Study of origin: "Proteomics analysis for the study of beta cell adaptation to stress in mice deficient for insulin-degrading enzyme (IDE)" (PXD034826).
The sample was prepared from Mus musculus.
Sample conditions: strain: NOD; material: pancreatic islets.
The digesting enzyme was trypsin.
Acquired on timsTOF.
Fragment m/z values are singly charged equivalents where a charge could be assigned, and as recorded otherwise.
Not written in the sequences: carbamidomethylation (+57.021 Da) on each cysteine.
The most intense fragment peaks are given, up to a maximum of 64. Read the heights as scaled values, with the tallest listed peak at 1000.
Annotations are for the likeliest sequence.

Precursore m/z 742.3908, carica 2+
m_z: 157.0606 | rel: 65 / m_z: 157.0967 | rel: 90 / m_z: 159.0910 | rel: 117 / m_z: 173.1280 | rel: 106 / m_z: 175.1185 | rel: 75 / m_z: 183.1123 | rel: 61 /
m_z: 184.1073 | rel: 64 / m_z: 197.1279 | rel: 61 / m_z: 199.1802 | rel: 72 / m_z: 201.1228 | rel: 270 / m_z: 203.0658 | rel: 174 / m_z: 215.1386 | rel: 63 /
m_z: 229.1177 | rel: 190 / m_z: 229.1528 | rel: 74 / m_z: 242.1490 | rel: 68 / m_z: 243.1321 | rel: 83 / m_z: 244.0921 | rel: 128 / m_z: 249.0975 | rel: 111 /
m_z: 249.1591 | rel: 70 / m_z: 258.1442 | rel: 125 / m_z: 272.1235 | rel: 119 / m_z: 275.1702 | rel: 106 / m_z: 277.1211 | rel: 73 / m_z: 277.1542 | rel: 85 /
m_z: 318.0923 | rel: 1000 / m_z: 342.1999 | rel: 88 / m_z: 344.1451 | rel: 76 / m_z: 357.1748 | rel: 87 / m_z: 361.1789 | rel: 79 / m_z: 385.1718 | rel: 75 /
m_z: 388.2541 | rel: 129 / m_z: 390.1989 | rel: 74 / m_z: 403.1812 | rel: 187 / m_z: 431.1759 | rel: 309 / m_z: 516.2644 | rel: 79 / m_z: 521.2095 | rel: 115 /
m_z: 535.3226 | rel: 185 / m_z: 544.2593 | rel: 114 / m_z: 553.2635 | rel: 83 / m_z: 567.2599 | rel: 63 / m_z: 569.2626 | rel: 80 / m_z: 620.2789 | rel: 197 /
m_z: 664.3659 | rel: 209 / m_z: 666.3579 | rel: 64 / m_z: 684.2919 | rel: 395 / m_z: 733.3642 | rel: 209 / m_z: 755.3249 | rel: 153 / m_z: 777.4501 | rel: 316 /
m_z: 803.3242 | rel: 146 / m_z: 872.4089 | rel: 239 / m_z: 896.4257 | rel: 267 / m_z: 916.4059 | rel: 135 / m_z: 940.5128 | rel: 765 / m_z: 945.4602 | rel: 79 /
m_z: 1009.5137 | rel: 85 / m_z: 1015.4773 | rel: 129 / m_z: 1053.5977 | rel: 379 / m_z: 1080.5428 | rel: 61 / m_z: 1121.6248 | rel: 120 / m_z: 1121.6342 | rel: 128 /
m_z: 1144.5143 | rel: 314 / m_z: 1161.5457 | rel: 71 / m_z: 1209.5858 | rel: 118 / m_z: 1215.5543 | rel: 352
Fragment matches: y2 (275.1702); y3 (388.2541); y4 (535.3226); y5 (664.3659); y6 (777.4501); y7 (940.5128); y8 (1053.5977); b2 (203.0658); b3 (318.0923); b4 (431.1759); b5 (544.2593); y2-NH3 (258.1442); a4 (403.1812); a5 (516.2644); int(DLL) (342.1999); int(DDL) (344.1451); int(LEF) (390.1989); int(YLEF) (553.2635)
Best match: SDDLLYLEFLQK
How sure: confident
Chemical formula: C69H106N14O22
Monoisotopic mass: 1482.7606 Da
Mass error: +4.3 ppm
Explained intensity: 43%
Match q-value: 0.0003
Observed mass: 1482.767 Da